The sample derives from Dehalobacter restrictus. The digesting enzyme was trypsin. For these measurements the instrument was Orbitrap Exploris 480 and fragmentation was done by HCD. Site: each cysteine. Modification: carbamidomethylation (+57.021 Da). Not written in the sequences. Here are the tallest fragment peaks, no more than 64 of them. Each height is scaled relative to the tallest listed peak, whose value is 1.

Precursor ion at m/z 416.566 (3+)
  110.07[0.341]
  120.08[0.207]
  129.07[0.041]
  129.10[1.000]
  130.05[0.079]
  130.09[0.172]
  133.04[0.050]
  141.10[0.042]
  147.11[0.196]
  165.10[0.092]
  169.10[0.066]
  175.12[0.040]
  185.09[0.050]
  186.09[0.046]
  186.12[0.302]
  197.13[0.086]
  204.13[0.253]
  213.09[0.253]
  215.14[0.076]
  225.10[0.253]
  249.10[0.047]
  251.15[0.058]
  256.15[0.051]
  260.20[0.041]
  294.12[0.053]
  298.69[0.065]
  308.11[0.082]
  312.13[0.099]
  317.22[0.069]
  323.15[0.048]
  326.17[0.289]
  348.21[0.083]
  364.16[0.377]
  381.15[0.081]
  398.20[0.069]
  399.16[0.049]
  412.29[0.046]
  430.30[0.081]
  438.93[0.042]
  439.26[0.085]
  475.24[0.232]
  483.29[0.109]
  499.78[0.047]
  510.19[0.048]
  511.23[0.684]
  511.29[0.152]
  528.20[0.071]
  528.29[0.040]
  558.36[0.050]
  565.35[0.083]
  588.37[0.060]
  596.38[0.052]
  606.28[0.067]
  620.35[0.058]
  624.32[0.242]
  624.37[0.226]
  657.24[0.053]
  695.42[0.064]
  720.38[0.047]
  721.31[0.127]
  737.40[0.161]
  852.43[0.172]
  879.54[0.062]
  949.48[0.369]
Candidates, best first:
  IGKPDIIFCGK - 0.99
Modified residues: only the fixed ones; Formula: C57H94N14O15S; Theoretical neutral mass: 1246.6744 Da; Explained intensity: 68%; Cleavages seen: 8 of 10; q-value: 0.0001; Protein: Electron transfer flavoprotein small subunit (GQ588_09505, A0A857DJG6); Organism: Dehalobacter restrictus; Stretches of unproven order: I1-K3
Assignments: y1+ 147.11; y2+ 204.13; y3+ 364.16; y4+ 511.23; y5+ 624.32; y6+ 737.40; y7+ 852.43; y8+ 949.48; y8++ 475.24; b5+ 511.29; b5++ 256.15; b6+ 624.37; y1-H2O+ 129.10; y1-NH3+ 130.09; y2-H2O+ 186.12; y6-NH3+ 720.38; b3-H2O++ 141.10; a5+ 483.29; a6+ 596.38; internal PD-CO 185.09; internal PD 213.09; internal FC 308.11; internal PDI 326.17; internal GKPD 398.20; internal PDII 439.26; immonium F 120.08; immonium C(cam) 133.04